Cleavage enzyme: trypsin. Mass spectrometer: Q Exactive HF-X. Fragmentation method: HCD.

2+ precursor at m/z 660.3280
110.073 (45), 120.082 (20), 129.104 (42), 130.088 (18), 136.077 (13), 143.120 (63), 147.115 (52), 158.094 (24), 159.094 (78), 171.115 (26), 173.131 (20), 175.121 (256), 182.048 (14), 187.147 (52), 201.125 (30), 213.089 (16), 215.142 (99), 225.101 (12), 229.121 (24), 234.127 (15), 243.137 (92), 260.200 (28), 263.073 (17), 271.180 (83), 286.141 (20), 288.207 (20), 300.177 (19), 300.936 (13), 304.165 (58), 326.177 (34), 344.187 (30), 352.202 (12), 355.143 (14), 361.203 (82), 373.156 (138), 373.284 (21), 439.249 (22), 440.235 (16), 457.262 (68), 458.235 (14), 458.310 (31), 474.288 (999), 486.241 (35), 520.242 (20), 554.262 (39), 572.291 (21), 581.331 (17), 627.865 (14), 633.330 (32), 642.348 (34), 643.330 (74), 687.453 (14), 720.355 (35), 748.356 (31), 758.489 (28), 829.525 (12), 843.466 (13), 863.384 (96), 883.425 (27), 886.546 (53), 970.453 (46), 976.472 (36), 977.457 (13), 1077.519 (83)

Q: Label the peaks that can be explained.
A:
mz,ion
175.121,y1+
304.165,y2+
520.242,y4+
633.330,y5+
748.356,y6+
863.384,y7+
976.472,y8+
1077.519,y9+
243.137,b2+
344.187,b3+
158.094,y1-NH3+
326.177,b3-H2O+
215.142,a2+

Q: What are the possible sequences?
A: LETIDDITDER
Assignment confidence: 0.99

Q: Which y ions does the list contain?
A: y1, y2, y4, y5, y6, y7, y8 and y9.

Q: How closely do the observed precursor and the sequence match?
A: The error is +12.3 ppm relative to the theoretical m/z of 660.3199.

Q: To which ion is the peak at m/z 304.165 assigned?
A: Peak m/z 304.165 -> y2+: the last 2 residues (ER), charge 1+.

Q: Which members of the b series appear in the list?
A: b2 and b3.